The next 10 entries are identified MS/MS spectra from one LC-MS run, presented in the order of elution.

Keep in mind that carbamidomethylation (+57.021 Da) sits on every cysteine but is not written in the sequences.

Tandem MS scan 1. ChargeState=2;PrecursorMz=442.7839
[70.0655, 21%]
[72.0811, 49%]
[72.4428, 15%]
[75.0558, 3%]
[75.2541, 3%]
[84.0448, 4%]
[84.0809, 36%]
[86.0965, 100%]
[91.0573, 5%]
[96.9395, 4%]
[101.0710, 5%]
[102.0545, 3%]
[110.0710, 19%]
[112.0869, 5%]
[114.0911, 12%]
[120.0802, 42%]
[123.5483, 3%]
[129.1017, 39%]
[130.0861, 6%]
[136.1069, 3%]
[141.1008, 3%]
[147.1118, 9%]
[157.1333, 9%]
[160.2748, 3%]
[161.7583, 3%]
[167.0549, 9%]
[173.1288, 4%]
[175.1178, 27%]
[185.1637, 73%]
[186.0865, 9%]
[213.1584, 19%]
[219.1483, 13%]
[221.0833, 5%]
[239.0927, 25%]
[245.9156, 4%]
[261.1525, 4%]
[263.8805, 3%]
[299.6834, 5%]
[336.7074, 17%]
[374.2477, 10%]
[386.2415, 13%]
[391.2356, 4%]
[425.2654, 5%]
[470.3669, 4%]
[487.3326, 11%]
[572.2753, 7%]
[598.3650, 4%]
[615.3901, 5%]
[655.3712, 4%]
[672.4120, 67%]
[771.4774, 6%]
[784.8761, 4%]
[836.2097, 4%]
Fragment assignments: 86.0965 is imm L/I, 185.1637 is a2, 672.4120 is y6, 72.0811 is imm V, 84.0809 is imm K-NH3, 175.1178 is y1, 213.1584 is b2, 336.7074 is y6 2+, 386.2415 is y7 2+, 487.3326 is y4, 374.2477 is y3, 186.0865 is internal GQ, 771.4774 is y7, 101.0710 is imm Q, 299.6834 is y5-NH3 2+, 615.3901 is y5, 112.0869 is imm R-NH3, 598.3650 is y5-NH3, 84.0448 is imm Q-NH3
Assignment: LVGQIAKR, probability 99%
Chemical formula: C39H73N13O10
Error: -8.0 ppm
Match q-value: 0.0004
From protein: Chaperone protein DnaK (dnaK, A0A0K2GDF1)
Protein positions: 49-56

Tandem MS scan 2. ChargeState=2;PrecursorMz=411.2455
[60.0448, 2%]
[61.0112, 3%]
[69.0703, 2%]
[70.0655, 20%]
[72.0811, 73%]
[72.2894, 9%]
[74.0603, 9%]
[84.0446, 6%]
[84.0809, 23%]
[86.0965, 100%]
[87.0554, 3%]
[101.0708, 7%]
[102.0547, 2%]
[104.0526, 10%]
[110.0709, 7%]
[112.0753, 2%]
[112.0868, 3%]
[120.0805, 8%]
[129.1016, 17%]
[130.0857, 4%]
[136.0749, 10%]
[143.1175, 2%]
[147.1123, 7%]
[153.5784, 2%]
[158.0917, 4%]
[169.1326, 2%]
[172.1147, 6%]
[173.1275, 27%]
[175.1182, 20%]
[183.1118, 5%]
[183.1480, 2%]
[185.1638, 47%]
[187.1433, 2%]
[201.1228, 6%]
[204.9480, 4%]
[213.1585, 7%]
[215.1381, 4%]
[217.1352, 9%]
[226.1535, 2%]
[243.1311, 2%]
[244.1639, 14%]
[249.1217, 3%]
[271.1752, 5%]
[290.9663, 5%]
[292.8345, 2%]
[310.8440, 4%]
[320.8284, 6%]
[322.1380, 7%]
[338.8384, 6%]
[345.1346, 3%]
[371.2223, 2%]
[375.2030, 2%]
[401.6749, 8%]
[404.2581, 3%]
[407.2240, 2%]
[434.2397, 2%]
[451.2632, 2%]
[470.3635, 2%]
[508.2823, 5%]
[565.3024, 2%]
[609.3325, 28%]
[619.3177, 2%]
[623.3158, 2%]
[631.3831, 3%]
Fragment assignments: 86.0965 is imm L/I, 72.0811 is imm V, 185.1638 is a2, 609.3325 is y5, 175.1182 is y1, 136.0749 is imm Y, 74.0603 is imm T, 213.1585 is b2, 322.1380 is internal TGY, 271.1752 is y2-NH3, 508.2823 is y4, 215.1381 is internal IT, 158.0917 is y1-NH3, 112.0868 is imm R-NH3, 187.1433 is internal IT-CO, 371.2223 is b4, 434.2397 is y3-NH3, 451.2632 is y3
Assignment: VITGYLR, probability 90%
Chemical formula: C38H64N10O10
Error: -5.2 ppm
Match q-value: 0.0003
From protein: Uroporphyrinogen decarboxylase (hemE, A0A0K2G989)
Protein positions: 182-188

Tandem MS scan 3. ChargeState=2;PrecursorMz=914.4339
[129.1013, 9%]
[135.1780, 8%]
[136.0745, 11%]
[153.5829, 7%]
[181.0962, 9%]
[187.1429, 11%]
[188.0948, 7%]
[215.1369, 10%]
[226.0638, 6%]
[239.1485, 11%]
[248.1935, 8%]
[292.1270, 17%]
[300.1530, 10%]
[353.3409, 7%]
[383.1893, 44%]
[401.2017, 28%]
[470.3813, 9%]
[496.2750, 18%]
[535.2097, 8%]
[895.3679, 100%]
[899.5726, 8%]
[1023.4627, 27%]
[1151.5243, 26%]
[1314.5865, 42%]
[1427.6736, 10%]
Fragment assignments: 895.3679 is y7, 383.1893 is b4-H2O, 1314.5865 is y10, 401.2017 is b4, 1023.4627 is y8, 1151.5243 is y9, 496.2750 is b5-H2O, 292.1270 is internal YQ, 136.0745 is imm Y, 187.1429 is internal IT-CO, 215.1369 is internal IT, 1427.6736 is y11, 300.1530 is b3
Assignment: ADITIYQKPTCTTCR, probability 90%
Chemical formula: C76H126N22O26S2
Error: -6.7 ppm
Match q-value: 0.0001
From protein: Arsenate reductase (arsC, A0A0K2GC24)
Protein positions: 2-16

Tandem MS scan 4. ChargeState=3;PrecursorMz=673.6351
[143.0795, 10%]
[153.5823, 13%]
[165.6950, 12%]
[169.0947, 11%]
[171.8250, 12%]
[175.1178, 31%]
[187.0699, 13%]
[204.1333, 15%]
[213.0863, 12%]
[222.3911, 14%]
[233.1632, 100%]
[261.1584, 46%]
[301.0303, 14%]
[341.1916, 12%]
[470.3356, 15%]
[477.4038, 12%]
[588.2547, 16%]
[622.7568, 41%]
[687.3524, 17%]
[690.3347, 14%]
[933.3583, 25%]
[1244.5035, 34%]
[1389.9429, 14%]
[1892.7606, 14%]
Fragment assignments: 233.1632 is a2, 261.1584 is b2, 622.7568 is y11 2+, 1244.5035 is y11, 933.3583 is y8, 588.2547 is y5, 204.1333 is y2, 187.0699 is internal GE, 213.0863 is internal PD, 341.1916 is y3
Assignment: LFIGETNPDVNCASCHGK, probability 90%
Chemical formula: C84H131N25O29S2
Error: -7.5 ppm
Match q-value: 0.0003
From protein: Putative Cytochrome c (NITMOv2_0731, A0A0K2G980)
Protein positions: 66-83

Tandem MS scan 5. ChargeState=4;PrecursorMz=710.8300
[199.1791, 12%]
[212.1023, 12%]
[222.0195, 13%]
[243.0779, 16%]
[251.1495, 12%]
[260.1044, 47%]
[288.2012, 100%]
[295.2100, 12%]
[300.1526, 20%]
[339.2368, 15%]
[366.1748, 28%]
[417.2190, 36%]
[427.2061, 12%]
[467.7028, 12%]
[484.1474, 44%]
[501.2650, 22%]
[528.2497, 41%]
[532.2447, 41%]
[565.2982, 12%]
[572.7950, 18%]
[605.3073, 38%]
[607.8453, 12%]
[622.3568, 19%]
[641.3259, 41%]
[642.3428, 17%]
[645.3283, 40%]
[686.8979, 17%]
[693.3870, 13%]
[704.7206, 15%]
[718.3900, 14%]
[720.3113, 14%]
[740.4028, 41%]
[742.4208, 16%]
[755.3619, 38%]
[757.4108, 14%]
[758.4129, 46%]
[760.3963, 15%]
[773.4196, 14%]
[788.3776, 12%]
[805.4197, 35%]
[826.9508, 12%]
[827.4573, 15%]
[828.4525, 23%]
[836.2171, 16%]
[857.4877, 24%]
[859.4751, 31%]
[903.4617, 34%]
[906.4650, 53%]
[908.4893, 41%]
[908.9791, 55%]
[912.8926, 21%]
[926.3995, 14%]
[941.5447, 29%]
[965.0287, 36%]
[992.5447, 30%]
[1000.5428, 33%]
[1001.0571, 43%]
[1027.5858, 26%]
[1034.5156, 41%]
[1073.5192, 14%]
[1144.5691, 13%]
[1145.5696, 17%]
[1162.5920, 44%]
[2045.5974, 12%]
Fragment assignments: 740.4028 is y6, 641.3259 is y5, 528.2497 is y4, 903.4617 is y7, 912.8926 is b19 2+, 720.3113 is b15 2+, 926.3995 is b9, 427.2061 is y3
Assignment: SDAESKGNHVGDGQGVGDNIYVITHDR, probability 90%
Chemical formula: C117H182N38O45
Error: -7.5 ppm
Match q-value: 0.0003
From protein: Putative ferredoxin-like protein YfhL (yfhL, A0A0K2GJ12)
Protein positions: 29-55
Likely co-fragmented peptide: MQQQTSIAMDIR, 2+, precursor 711.34. Ions: 260.1044 is b2, 288.2012 is y2, 605.3073 is y5, 718.3900 is y6, 805.4197 is y7, 906.4650 is y8, 1162.5920 is y10

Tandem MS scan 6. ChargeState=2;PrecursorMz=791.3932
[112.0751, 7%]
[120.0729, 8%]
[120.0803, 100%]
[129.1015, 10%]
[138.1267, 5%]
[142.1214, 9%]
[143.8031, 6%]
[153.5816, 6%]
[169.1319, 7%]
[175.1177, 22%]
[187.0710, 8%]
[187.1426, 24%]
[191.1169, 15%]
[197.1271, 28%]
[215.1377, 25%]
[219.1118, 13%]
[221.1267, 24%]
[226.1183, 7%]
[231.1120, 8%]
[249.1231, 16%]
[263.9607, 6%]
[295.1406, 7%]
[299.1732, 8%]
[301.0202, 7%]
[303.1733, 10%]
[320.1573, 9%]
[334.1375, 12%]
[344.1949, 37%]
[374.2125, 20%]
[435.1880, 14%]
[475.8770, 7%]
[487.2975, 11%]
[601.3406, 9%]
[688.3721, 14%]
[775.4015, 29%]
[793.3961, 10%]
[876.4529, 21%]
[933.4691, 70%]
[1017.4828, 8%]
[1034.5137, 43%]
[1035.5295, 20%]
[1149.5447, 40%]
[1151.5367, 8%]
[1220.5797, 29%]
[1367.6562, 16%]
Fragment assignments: 120.0803 is imm F, 933.4691 is y9, 1034.5137 is y10, 1149.5447 is y11, 344.1949 is b3-H2O, 1220.5797 is y12, 775.4015 is y7, 197.1271 is b2-H2O, 215.1377 is b2, 187.1426 is a2, 221.1267 is internal TF-CO, 175.1177 is y1, 876.4529 is y8, 374.2125 is y3, 249.1231 is internal TF, 1367.6562 is y13, 191.1169 is internal FA-CO, 435.1880 is internal TFAD, 688.3721 is y6, 219.1118 is internal FA, 334.1375 is internal FAD, 487.2975 is y4, 303.1733 is y2, 320.1573 is internal TFA, 601.3406 is y5, 1017.4828 is y10-NH3, 187.0710 is internal AD, 231.1120 is internal TF-H2O
Assignment: ITFADTGTSSNIAQR, probability 99%
Chemical formula: C66H108N20O25
Error: -4.8 ppm
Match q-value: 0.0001
From protein: Glucose-1-phosphate cytidylyltransferase (rfbF, A0A0K2GFR5)
Protein positions: 96-110

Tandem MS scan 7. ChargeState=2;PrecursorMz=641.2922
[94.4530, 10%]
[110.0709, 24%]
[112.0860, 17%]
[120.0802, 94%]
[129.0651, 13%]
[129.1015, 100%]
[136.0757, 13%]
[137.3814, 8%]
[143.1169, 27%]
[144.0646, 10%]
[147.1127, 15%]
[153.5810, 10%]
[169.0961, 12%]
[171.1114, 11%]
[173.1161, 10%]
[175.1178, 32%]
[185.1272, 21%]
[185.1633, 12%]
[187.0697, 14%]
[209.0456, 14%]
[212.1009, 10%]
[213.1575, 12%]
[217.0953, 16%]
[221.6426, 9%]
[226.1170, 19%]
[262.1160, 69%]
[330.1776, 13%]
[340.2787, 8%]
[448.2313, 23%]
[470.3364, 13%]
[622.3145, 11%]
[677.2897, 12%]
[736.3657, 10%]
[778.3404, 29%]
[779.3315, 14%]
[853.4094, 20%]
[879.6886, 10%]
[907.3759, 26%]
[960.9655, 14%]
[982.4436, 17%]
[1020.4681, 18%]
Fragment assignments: 120.0802 is imm F, 262.1160 is b2, 175.1178 is y1, 778.3404 is y6, 907.3759 is y7, 448.2313 is y3, 1020.4681 is y8, 112.0860 is imm R-NH3, 677.2897 is y5
Assignment: FNIETNDCLR, probability 99%
Chemical formula: C53H84N16O19S
Error: -9.4 ppm
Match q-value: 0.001
From protein: Putative helicase (NITMOv2_3787, A0A0K2GGT4)
Protein positions: 7-16

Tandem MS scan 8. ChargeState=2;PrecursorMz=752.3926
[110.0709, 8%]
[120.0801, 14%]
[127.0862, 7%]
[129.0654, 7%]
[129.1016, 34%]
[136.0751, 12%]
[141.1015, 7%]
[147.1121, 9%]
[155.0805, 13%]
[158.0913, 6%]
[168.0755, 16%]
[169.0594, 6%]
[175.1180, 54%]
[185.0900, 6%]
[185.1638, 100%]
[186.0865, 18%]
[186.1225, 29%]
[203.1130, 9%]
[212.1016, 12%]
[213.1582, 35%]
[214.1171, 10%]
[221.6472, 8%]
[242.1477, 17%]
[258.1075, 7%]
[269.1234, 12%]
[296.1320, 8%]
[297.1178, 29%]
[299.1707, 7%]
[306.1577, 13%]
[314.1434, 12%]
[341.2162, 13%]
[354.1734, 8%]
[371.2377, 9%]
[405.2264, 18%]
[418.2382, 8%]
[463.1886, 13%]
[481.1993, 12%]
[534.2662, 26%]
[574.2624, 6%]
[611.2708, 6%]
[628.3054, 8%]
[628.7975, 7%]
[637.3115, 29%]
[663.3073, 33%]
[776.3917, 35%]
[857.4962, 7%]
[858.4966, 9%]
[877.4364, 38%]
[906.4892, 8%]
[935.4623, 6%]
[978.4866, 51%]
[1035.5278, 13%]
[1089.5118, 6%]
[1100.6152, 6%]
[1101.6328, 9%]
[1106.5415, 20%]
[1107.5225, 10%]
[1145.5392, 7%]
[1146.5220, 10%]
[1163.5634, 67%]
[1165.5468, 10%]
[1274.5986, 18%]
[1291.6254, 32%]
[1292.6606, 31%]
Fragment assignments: 185.1638 is a2, 1163.5634 is y10, 175.1180 is y1, 978.4866 is y8, 877.4364 is y7, 213.1582 is b2, 776.3917 is y6, 663.3073 is y5, 1291.6254 is y11, 637.3115 is y11-H2O 2+, 534.2662 is y4, 1106.5415 is y9, 1274.5986 is y11-NH3, 405.2264 is y3, 186.0865 is internal QG, 242.1477 is internal IQ, 341.2162 is b3, 306.1577 is y2, 314.1434 is internal QGQ, 299.1707 is internal IQG, 1089.5118 is y9-NH3, 158.0913 is y1-NH3
Assignment: VIQGQTTLEEVMR, probability 99%
Chemical formula: C63H110N18O22S
Error: -3.7 ppm
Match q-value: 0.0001
From protein: protein-secreting ATPase (gspE, A0A0K2GD48)
Protein positions: 589-601

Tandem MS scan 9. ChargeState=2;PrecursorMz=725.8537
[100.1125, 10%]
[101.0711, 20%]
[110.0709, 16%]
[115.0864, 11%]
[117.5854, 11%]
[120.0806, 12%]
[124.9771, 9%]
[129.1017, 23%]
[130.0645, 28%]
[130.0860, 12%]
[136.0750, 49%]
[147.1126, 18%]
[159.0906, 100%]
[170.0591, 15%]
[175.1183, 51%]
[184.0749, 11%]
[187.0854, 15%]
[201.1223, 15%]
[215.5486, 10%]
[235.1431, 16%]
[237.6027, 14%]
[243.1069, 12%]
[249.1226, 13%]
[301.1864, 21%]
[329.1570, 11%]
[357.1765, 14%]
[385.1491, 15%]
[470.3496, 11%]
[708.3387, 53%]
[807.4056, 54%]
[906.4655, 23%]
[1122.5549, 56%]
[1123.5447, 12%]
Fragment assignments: 159.0906 is imm W, 1122.5549 is y9, 807.4056 is y6, 708.3387 is y5, 175.1183 is y1, 136.0750 is imm Y, 906.4655 is y7, 101.0711 is imm Q, 243.1069 is internal NQ, 115.0864 is a2, 329.1570 is b3
Assignment: AAWSEVVNQYQR, probability 90%
Chemical formula: C64H95N19O20
Error: -5.0 ppm
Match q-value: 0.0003
From protein: LemA family protein (NITMOv2_4640, A0A0K2GJ93)
Protein positions: 37-48

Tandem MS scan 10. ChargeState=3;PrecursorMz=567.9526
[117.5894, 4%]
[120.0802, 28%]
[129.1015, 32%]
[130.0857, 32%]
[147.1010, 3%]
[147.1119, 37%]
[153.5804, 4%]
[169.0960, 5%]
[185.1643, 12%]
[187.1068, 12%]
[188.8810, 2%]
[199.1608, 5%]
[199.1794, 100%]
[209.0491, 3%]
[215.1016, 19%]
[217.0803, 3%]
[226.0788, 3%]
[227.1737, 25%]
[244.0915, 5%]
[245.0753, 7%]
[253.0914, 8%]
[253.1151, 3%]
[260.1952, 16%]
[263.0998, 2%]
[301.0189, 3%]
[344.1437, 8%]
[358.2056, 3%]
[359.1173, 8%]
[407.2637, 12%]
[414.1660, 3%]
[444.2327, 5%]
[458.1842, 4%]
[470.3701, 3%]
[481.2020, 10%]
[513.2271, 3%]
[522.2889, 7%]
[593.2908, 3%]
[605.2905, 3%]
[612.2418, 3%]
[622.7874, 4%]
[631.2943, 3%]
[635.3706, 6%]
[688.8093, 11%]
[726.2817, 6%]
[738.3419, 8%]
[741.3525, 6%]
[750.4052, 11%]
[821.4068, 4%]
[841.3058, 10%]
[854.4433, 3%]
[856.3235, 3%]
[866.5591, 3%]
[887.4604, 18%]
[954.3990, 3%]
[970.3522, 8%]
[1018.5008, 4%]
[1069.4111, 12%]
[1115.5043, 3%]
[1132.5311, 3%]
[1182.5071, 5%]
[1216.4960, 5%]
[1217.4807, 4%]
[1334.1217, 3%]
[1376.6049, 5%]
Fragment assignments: 199.1794 is a2, 147.1119 is y1, 130.0857 is y1-NH3, 129.1015 is y1-H2O, 120.0802 is imm F, 227.1737 is b2, 215.1016 is internal VD, 887.4604 is y7, 260.1952 is y2, 187.1068 is internal VD-CO, 407.2637 is y3, 750.4052 is y6, 688.8093 is y11 2+, 481.2020 is internal HDID, 344.1437 is internal VDE, 738.3419 is y12 2+, 359.1173 is internal DEN, 253.0914 is internal HD, 522.2889 is y4, 245.0753 is internal DE, 635.3706 is y5, 244.0915 is internal EN, 444.2327 is y7 2+, 1376.6049 is y11, 622.7874 is y10-NH3 2+, 1018.5008 is y8, 458.1842 is internal VDEN, 631.2943 is y10 2+, 217.0803 is internal DE-CO, 1115.5043 is y9-NH3, 226.0788 is internal EN-H2O, 1132.5311 is y9, 263.0998 is internal DF
Assignment: IIVDENMHDIDFLK, probability 99%
Chemical formula: C76H120N18O24S
Error: -4.9 ppm
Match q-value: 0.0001

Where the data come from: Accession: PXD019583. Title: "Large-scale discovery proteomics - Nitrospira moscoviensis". Sample species: Nitrospira moscoviensis. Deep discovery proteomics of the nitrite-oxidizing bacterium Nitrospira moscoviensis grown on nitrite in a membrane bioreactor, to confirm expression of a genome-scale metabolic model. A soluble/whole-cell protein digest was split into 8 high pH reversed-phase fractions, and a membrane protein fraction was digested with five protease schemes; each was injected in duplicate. Sample details: run type: fraction series; strain: M-1; genome: NZ_CP011801.1; material: cells; medium: NOB mineral salts medium with nitrite; setting: membrane bioreactor, steady state; extract: soluble protein fraction, high pH reversed-phase fractionated; fraction: high pH fraction 4. Protease for the digest: trypsin. The data come from Q Exactive.